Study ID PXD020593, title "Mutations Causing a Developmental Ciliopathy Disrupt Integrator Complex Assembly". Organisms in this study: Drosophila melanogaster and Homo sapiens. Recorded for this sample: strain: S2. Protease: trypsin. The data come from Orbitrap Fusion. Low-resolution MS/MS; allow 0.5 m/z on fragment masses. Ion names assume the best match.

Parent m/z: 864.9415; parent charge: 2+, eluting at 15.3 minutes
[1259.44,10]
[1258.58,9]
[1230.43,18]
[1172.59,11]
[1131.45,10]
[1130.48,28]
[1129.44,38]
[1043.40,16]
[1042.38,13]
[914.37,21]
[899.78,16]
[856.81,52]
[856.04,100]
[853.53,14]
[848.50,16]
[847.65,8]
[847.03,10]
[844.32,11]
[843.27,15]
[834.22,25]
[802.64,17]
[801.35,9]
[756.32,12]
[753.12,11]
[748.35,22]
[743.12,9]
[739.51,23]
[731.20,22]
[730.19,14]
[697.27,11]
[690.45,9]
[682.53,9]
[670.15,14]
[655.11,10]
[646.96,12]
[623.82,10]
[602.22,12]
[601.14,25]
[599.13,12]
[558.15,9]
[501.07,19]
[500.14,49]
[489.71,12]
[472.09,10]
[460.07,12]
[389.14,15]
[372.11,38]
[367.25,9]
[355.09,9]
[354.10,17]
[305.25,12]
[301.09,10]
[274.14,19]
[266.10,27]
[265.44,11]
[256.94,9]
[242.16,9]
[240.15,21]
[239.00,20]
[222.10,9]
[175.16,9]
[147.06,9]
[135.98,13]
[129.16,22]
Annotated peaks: 175.16 is y1; 239.00 is b2-H2O; 240.15 is b2-NH3; 256.94 is b2; 274.14 is y2; 354.10 is b3-H2O; 372.11 is b3; 500.14 is y4; 501.07 is y4 isotope; 558.15 is b5; 670.15 is b6-NH3; 730.19 is y6; 843.27 is y7; 856.04 is precursor-H2O^2+; 914.37 is y8; 1042.38 is y10; 1258.58 is y12
First choice: QKDVSEGAALTEPEVR (confidence 0.99)
Chemical formula: C72H121N21O28
Theoretical neutral mass: 1727.8690 Da
Error: -0.3 ppm
Intensity explained: 36%
Bond coverage: 11 of 15
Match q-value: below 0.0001
Protein match: LD46404p (Dmel\CG16753, Q9VZV8)
Protein positions: 107-122
Organism: Drosophila melanogaster
Measured neutral mass: 1727.868 Da
Residues the ladder does not order: Q1-K2, G7-A8, T11-E12, P13-E14